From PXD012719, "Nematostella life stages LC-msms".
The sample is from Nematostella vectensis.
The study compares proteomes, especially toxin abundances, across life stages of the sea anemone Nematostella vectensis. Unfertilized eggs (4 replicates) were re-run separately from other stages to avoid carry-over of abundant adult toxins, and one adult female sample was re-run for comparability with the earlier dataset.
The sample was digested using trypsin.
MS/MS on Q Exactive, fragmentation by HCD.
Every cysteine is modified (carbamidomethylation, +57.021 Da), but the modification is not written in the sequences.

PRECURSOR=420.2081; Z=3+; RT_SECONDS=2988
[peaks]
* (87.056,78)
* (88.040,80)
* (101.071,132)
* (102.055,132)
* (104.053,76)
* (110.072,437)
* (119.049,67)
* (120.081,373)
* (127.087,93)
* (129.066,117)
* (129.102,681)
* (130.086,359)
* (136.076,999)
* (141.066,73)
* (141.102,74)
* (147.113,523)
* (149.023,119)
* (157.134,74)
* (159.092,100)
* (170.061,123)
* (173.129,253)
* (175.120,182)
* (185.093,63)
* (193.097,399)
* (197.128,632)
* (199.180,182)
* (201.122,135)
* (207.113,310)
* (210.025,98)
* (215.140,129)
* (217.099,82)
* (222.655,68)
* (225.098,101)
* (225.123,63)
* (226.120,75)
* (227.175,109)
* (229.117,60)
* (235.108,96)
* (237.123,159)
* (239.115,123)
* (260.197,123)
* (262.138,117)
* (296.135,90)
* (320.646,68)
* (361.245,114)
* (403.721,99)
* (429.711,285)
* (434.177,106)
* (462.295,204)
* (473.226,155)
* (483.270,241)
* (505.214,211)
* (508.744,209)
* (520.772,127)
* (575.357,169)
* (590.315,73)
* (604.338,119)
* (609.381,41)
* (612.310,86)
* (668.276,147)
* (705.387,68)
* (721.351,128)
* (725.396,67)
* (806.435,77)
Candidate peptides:
#1 ELASHMTNIDK (confidence 0.99)
PTMs: none
Theoretical neutral mass: 1257.6023 Da
Backbone bonds with an ion: 7 of 10
Species: Nematostella vectensis
Observed mass: 1257.602 Da
Order not shown by the fragments: E1-L2, T7-I9
Peak assignments: immonium N = 87.056, immonium D = 88.040, a(1) = 102.055, immonium M = 104.053, immonium H = 110.072, y(1)-H2O = 129.102, y(1)-NH3 = 130.086, y(1) = 147.113, a(2) = 215.140, b(2)-H2O = 225.123, y(2) = 262.138, internal ASH = 296.135, y(7)++ = 429.711, y(8)++ = 473.226, y(9)++ = 508.744, y(5) = 590.315, y(6) = 721.351